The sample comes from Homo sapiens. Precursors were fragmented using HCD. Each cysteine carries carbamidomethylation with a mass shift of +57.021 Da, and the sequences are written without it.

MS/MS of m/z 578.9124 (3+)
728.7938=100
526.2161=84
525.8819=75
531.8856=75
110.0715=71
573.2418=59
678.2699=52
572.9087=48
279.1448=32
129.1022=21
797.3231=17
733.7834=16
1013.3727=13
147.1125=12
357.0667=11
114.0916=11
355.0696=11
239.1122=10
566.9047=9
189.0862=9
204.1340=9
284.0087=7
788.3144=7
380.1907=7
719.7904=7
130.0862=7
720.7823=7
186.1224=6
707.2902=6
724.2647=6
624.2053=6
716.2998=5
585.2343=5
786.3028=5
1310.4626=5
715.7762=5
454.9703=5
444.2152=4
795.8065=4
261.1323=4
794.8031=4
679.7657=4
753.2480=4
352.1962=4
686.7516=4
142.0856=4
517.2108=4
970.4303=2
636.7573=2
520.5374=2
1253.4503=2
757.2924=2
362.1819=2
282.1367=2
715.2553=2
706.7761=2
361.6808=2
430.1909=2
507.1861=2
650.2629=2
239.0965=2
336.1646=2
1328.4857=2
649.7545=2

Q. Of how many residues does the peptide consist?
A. Residues: 13.

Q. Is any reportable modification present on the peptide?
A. Yes, report acetylation on the N-terminus.

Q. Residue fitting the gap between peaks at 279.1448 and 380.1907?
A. The spacing of 101.0459 matches threonine (T), whose residue mass is 101.0477.

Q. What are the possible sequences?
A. (ac)-VHTGERPYECREC
Match probability: 90%

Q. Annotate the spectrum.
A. 110.0715 imm. H, 114.0916 a1+, 142.0856 b1+, 239.1122 internal HT, 261.1323 b2-H2O+, 279.1448 b2+, 352.1962 a3+, 361.6808 b6++, 362.1819 b3-H2O+, 380.1907 b3+, 444.2152 internal TGER, 507.1861 y7++, 531.8856 y12+++, 572.9087 precursor-H2O+++, 573.2418 precursor-NH3+++, 585.2343 y8++, 624.2053 y4+, 649.7545 y9++, 678.2699 y10++, 719.7904 y11-H2O++, 728.7938 y11++, 753.2480 y5+, 788.3144 y12-H2O++, 797.3231 y12++, 1013.3727 y7+